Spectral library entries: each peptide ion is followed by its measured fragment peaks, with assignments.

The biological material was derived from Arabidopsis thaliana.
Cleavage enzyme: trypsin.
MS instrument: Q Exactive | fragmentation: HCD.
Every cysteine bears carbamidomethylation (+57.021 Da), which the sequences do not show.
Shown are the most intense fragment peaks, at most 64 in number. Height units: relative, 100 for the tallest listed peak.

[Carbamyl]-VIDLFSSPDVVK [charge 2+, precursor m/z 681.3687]
120.080: 12.2 = F immonium
129.102: 22.1 = y1-H2O
136.075: 6.7
143.082: 100.0 = b1
147.112: 11.2 = y1
157.872: 6.0
185.165: 10.0
201.123: 18.9 = int(ID-CO)
213.087: 24.4 = int(PD)
229.118: 28.4 = int(ID)
244.542: 6.9
246.182: 20.1 = y2
256.166: 24.5 = b2
282.114: 6.5
312.156: 34.3 = int(PDV)
328.188: 31.4
345.247: 6.4 = y3
371.193: 72.9 = b3
399.190: 12.5 = int(SPDV)
411.224: 8.6 = int(PDVV)
484.279: 20.1 = b4
557.332: 35.8 = y5
644.365: 11.5 = y6
731.393: 46.6 = y7
878.461: 45.8 = y8
1106.564: 11.9 = y10
ID confidence: high

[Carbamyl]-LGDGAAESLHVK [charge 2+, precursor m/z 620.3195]
120.081: 17.3
129.102: 100.0 = a1
136.062: 8.2
136.076: 11.7
152.057: 9.7
157.097: 37.6 = b1
157.133: 10.5
171.113: 9.3
175.119: 13.4
214.118: 13.5 = b2
244.234: 10.8
286.142: 10.1
383.244: 10.2 = y3
386.166: 12.6 = b4
390.987: 52.4
408.998: 47.7
783.441: 41.7 = y7
911.491: 12.7 = y9
1083.554: 16.7 = y11
ID confidence: high

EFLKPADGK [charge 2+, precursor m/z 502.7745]
120.081: 14.7 = F immonium
129.065: 1.8
129.103: 100.0 = y1-H2O
130.086: 9.1 = y1-NH3
130.096: 2.3
136.076: 3.7
141.102: 2.0 = int(PA-CO)
147.113: 11.2 = y1
166.061: 3.2
169.097: 6.6 = int(PA)
173.128: 2.1
175.119: 15.1
186.092: 2.3
186.123: 11.2 = y2-H2O
187.108: 6.1 = y2-NH3
187.143: 1.9
189.088: 2.1
195.088: 2.3
199.108: 1.8
204.117: 2.1
204.134: 43.2 = y2
231.113: 15.3
233.165: 2.3
235.119: 2.2
237.134: 2.0
239.140: 1.9
242.187: 11.7 = int(LK)
249.124: 34.6 = a2
254.151: 1.8
256.144: 2.8
259.108: 7.1 = b2-H2O
264.141: 2.1
265.145: 3.2
277.119: 16.3 = b2
284.124: 12.7 = int(PAD)
285.133: 3.3
297.193: 2.0 = int(KPA)
301.151: 2.2 = y3-H2O
302.888: 2.1
314.885: 2.3
319.162: 10.8 = y3
330.863: 2.3
341.146: 7.3 = int(PADG)
348.873: 7.2
355.166: 1.9
358.153: 2.4
359.156: 3.1
364.832: 5.7
364.875: 2.3
390.200: 3.4 = b3
412.219: 3.3 = int(KPAD)
424.840: 6.3
454.231: 6.1
469.240: 12.2 = y5-H2O
487.252: 66.3 = y5
493.772: 6.8 = parent-H2O^2
536.756: 2.2
597.332: 2.7
615.348: 13.9 = b5
663.328: 2.1
668.388: 2.2
728.433: 7.7 = y7
757.426: 3.1
783.404: 3.5 = b7-H2O
ID confidence: very high

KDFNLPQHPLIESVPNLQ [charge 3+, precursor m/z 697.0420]
120.080: 10.9 = F immonium
129.102: 29.4
130.041: 3.7
130.050: 79.2 = y1-NH3
136.075: 14.6
147.076: 100.0 = y1
157.097: 4.2
159.091: 3.1
167.080: 3.2
183.149: 10.1 = int(LP-CO)
184.108: 11.1 = int(PN-CO)
200.139: 4.7
211.144: 16.2 = int(LP)
212.103: 88.6 = int(PN)
226.118: 13.6 = b2-H2O
243.134: 13.1 = y2-NH3
244.130: 4.5 = b2
249.160: 3.6
260.160: 38.5 = y2
280.165: 20.9
325.187: 40.7 = int(NLP)
363.176: 14.8 = int(PQH)
373.189: 4.1 = b3-H2O
377.146: 3.5 = int(DFN)
388.221: 3.8
409.208: 12.6
436.221: 4.0
453.272: 11.0 = int(PLIE)
454.229: 20.4 = y4-NH3
460.231: 3.4 = int(PQHP)
471.256: 30.5 = y4
472.253: 4.0 = int(FNLP)
485.293: 4.7
488.214: 7.7 = b4-NH3
490.753: 11.5 = b8^2
505.245: 3.4 = b4
522.296: 7.9
539.279: 9.7 = b9^2
573.313: 10.3 = int(PQHPL)
581.822: 16.4
590.335: 11.0 = a5
595.818: 28.4 = b10^2
601.303: 9.0 = b5-NH3
618.322: 21.6 = b5
638.364: 8.9
652.365: 22.9 = b11^2
686.400: 9.6 = int(PQHPLI)
716.884: 18.0 = b12^2
717.383: 18.6 = b12^2 isotope
742.891: 4.3
751.394: 42.7 = b13-H2O^2
760.401: 14.1 = b13^2
787.433: 4.6
795.933: 7.7
800.926: 16.1 = b14-H2O^2
809.934: 11.8 = b14^2
815.443: 10.2
847.442: 4.9
884.452: 6.5
944.455: 3.1
952.499: 4.1 = a8
980.496: 32.7 = b8
983.527: 4.8
1618.863: 8.9 = b14
ID confidence: very high